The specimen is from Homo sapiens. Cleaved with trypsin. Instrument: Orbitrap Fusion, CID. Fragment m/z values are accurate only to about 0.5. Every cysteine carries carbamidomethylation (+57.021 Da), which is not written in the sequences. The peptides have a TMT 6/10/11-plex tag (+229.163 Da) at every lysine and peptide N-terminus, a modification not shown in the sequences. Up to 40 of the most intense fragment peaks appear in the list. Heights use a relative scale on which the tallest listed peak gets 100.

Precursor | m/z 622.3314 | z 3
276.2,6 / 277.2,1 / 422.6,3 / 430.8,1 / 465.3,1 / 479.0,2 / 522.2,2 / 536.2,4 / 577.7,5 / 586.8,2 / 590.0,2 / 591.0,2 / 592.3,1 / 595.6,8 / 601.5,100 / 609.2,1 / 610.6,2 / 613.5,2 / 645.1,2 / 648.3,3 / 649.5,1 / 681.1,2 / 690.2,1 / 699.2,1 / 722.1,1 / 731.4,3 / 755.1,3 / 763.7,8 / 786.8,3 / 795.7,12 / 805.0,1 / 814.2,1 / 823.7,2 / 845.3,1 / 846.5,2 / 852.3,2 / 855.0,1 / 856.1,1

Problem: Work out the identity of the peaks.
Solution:
276.2,y2
577.7,y5
648.3,y6
422.6,b5++
536.2,b7++
795.7,b12++ or y7
649.5,y6 isotope

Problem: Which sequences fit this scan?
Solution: RLQSEINM[Oxidation]AATETR (99%)

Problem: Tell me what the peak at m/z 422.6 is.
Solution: The ion b5++ accounts for m/z 422.6: the first 5 residues (RLQSE), charge 2+.

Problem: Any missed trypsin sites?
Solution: The number of missed sites is 1: after R1.

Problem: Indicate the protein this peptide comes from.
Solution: Periplakin (PPL, O60437), residues 1581 to 1594.